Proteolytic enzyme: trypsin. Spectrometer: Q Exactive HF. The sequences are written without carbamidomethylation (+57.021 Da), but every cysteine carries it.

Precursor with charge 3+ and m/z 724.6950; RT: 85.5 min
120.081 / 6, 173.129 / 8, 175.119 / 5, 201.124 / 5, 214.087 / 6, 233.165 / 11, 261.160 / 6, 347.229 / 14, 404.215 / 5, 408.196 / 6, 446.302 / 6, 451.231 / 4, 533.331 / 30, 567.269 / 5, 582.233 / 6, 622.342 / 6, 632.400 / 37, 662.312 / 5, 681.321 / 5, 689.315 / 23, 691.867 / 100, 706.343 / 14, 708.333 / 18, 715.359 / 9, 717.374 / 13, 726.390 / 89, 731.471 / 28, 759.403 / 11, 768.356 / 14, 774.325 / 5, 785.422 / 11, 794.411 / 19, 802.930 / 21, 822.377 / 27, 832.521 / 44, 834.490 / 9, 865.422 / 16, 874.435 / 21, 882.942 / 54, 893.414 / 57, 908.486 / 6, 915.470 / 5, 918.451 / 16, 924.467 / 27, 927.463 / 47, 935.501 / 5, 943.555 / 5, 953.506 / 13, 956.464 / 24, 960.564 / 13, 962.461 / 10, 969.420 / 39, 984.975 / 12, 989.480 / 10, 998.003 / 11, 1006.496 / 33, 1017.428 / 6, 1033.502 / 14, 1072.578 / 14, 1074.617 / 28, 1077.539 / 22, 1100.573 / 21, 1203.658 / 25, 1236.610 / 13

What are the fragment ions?
* 347.229 = y3
* 446.302 = y4
* 533.331 = y5
* 632.400 = y6
* 731.471 = y7
* 832.521 = y8
* 960.564 = y9
* 1074.617 = y10
* 1203.658 = y11
* 802.930 = y15^2
* 882.942 = y16^2
* 956.464 = y17^2
* 261.160 = b2
* 408.196 = b3
* 969.420 = b8
* 943.555 = y9-NH3
* 794.411 = y15-NH3^2
* 874.435 = y16-NH3^2
* 924.467 = y17-CH4SO^2
* 233.165 = a2
* 120.081 = imm(F)

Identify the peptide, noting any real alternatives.
IFM[Oxidation]CSADKENQTVVSVSLK
Posterior probability: 0.99
Likely interfering peptide: SLDPSRPVTFVSNSNYAADK, charge 3, m/z 723.36; its peaks: b2 201.124, y4 404.215, y6 681.321, y7 768.356, b9 953.506, b10 1100.573